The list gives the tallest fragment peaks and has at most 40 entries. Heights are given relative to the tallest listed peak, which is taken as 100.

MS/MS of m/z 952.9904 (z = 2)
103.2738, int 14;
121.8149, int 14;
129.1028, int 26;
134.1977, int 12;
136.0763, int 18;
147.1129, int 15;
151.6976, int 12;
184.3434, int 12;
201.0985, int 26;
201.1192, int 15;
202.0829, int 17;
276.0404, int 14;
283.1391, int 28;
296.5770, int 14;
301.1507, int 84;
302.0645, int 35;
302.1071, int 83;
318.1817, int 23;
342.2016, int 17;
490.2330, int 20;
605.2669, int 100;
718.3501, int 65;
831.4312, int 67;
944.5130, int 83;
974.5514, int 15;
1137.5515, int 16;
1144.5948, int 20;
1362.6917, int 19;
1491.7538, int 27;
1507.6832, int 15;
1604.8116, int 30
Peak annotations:
b2 202.0829
b3-H2O 283.1391
b3 301.1507
internal VLE 342.2016
y4 490.2330
y5 605.2669
y6 718.3501
y7 831.4312
y8 944.5130
y11 1362.6917
y12 1491.7538
y13 1604.8116
Top hit: NSVLEW(+31.99)SILLIDNSNR
Assignment confidence: very likely
Molecular formula: C82H133N23O29; Precursor mass error: +1.2 ppm; Explained intensity: 58%; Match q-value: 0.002; Stretches of unproven order: N1-S2, W6-I8, N13-R16

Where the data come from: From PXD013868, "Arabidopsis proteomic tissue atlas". The sample comes from Arabidopsis thaliana. Proteolysis was carried out with trypsin. Spectra from Q Exactive HF, fragmentation method HCD.